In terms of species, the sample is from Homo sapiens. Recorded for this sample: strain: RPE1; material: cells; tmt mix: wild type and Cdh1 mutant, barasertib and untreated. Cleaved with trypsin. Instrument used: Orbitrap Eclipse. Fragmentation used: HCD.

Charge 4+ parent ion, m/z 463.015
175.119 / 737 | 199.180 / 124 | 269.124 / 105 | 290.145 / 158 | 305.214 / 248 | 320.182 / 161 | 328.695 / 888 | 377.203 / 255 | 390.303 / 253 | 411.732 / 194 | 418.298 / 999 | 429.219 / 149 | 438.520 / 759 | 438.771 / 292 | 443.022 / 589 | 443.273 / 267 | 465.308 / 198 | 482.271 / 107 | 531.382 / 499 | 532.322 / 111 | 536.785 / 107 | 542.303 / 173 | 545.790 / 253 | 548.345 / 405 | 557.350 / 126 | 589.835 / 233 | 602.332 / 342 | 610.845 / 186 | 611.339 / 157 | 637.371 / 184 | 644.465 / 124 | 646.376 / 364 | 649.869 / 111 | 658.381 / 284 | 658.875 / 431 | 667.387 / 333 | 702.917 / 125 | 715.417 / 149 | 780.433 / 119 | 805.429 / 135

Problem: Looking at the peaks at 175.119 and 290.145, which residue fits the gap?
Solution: Delta = 115.026; match: aspartate (D) (residue mass 115.027).

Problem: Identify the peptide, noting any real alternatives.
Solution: (tmtpro)-LLLERPS(ph)PIRDR
Match probability: 99%
Other candidates: none in contention

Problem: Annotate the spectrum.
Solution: y1 = 175.119, y2 = 290.145, y5^2+ = 328.695, b1 = 418.298, b2 = 531.382, b3 = 644.465, b5^2+ = 465.308, y3-NH3 = 429.219, y4-NH3 = 542.303, y5-NH3^2+ = 320.182, y7-H3PO4^2+ = 411.732, y10-H3PO4^2+ = 610.845, y11-H3PO4^2+ = 667.387, b7-H3PO4^2+ = 548.345, a1 = 390.303, prec-H3PO4^4+ = 438.520, internal PIRD = 482.271, whole tag = 305.214, prec-H3PO4^4+ M+1 = 438.771

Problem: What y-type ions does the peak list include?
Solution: y1, y2 and y5.

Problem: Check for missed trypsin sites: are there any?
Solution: Cleavage was missed after R10, for a total of 1.

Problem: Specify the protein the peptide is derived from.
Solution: RNA-binding protein 15 (RBM15, Q96T37), residues 694 to 705.

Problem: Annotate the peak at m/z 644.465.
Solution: The signal at m/z 644.465 corresponds to b3, namely the first 3 residues (LLL), charge 1+.